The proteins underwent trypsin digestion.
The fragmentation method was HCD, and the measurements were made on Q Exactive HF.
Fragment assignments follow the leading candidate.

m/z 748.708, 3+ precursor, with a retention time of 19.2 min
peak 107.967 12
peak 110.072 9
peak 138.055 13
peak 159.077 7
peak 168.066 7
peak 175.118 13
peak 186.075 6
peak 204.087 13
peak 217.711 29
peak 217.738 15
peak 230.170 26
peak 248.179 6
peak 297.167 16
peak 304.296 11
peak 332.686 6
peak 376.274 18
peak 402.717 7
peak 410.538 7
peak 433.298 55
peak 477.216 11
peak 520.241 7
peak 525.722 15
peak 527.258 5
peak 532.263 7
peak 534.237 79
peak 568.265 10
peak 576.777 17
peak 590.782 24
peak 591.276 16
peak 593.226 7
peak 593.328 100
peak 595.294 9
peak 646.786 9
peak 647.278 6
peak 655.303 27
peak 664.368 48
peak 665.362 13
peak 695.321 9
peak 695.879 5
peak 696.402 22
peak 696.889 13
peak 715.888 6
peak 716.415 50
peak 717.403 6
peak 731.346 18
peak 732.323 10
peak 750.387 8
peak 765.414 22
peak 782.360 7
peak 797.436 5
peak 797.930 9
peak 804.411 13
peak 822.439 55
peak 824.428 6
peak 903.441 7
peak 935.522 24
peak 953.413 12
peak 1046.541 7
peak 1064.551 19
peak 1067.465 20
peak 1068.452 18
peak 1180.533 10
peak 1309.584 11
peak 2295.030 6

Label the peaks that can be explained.
376.274 y1, 433.298 y2, 593.328 y3, 297.167 y3 2+, 664.368 y4, 332.686 y4 2+, 765.414 y5, 822.439 y6, 935.522 y7, 1064.551 y8, 159.077 b2, 532.263 b5, 695.321 b6, 782.360 b7, 953.413 b9, 477.216 b9 2+, 1067.465 b10, 534.237 b10 2+, 1180.533 b11, 590.782 b11 2+, 1309.584 b12, 655.303 b12 2+, 804.411 y6-H2O, 402.717 y6-H2O 2+, 1046.541 y8-H2O, 525.722 b10-NH3 2+, 646.786 b12-NH3 2+, 731.346 b14-H2O 2+, 110.072 Imm-H, 230.170 tag ion

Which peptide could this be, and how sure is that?
TGVHHYSGNNIELGTAC(+57.02)GK(+229.16)
Confidence: 99%

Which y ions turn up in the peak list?
y1, y2, y3, y4, y5, y6, y7 and y8.

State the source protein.
Large ribosomal subunit protein eL30 (Rpl30, P62890), residues 69 to 87 (shared; other genes: 1).

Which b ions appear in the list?
b2, b5, b6, b7, b9, b10, b11 and b12.